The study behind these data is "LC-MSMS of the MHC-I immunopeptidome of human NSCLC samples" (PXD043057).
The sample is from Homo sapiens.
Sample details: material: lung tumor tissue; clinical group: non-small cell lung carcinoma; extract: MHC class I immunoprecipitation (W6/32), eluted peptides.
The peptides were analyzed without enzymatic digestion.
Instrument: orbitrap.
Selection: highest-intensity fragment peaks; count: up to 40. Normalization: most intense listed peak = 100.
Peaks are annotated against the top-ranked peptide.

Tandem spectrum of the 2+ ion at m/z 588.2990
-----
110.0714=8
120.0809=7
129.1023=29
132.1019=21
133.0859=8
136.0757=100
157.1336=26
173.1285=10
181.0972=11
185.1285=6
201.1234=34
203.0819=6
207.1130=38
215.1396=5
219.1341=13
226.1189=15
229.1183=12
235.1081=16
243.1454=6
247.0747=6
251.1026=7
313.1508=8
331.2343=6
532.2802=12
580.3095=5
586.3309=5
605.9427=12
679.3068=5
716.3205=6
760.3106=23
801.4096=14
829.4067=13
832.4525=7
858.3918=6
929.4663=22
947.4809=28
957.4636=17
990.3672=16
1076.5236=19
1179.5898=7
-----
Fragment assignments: y1 132.1019, y2 219.1341, y7 832.4525, y8 947.4809, y9 1076.5236, b2 229.1183, b6 716.3205, b7 829.4067, b8 957.4636, y8-H2O 929.4663, a2 201.1234, a7 801.4096
Candidate: VEDDRTLQSL (0.99)
Mods: none; Formula: C48H82N14O20; Precursor error: +0.4 ppm; Matched intensity: 33%; Bonds covered: 7 of 9; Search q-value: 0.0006; Species: Homo sapiens; Precursor neutral mass: 1174.583 Da; Order not fixed by the main ion series: D4-T6